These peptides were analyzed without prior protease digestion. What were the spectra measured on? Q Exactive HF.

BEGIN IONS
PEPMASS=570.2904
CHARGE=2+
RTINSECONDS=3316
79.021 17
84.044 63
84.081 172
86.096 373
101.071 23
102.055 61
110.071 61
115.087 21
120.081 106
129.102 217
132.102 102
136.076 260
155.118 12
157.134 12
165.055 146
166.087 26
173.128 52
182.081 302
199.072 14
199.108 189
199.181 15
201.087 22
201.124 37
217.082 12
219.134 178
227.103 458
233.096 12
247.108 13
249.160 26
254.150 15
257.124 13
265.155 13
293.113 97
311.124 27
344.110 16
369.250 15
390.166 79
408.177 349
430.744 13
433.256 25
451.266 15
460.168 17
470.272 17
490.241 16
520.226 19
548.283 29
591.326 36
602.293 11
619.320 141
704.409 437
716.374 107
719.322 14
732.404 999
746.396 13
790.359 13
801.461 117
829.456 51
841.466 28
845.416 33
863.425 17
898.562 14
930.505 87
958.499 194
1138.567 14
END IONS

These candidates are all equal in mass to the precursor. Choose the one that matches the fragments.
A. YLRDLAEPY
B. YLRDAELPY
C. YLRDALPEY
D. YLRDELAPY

C. In terms of matched b and y ions, the counts are 7 for A, 6 for B, 10 for C and 5 for D.

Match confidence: 99%
Peak annotations:
182.081	y1
311.124	y2
408.177	y3
863.425	y7
433.256	b3
548.283	b4
619.320	b5
732.404	b6
829.456	b7
958.499	b8
293.113	y2-H2O
390.166	y3-H2O
845.416	y7-H2O
602.293	b5-NH3
249.160	a2
591.326	a5
704.409	a6
801.461	a7
930.505	a8
199.108	int PE-CO
227.103	int PE
84.044	imm. E-H2O
86.096	imm. L/I
102.055	imm. E
136.076	imm. Y